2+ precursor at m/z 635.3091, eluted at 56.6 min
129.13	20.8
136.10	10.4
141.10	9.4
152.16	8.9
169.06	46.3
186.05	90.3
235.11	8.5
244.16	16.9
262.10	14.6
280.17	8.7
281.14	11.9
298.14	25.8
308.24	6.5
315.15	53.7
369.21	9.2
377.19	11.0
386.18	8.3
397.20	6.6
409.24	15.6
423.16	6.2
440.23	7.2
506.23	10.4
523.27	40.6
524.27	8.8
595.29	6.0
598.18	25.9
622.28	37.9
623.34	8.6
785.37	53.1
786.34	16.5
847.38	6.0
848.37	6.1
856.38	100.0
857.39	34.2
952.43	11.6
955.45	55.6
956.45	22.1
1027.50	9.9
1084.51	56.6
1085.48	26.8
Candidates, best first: {"GQEVAYVNFDK": "firm"}
Molecular formula: C57H84N14O19
Mass error: -0.1 ppm
Matched intensity: 84%
Backbone bonds with an ion: 8 of 10
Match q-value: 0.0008
Peptide ends: one end was not made by the enzyme
Order not fixed by the main ion series: G1-Q2, D10-K11
Peak labels: y2 = 262.10 | y3 = 409.24 | y4 = 523.27 | y5 = 622.28 | y6 = 785.37 | y7 = 856.38 | y8 = 955.45 | y9 = 1084.51 | b2 = 186.05 | b3 = 315.15 | y1-H2O = 129.13 | y2-H2O = 244.16 | y4-NH3 = 506.23 | b2-NH3 = 169.06 | b3-NH3 = 298.14 | b4-NH3 = 397.20 | a4 = 386.18 | immonium Y = 136.10 | y4 isotope = 524.27 | y5 isotope = 623.34 | y6 isotope = 786.34 | y7 isotope = 857.39 | y8 isotope = 956.45 | y9 isotope = 1085.48

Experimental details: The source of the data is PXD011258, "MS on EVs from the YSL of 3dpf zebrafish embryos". Origin (species): Danio rerio. Sample conditions: material: extracellular vesicles. The peptides result from digestion with trypsin. Note that the data were acquired on LTQ Orbitrap with HCD fragmentation. The fragment scans are low resolution (about ±0.5 m/z).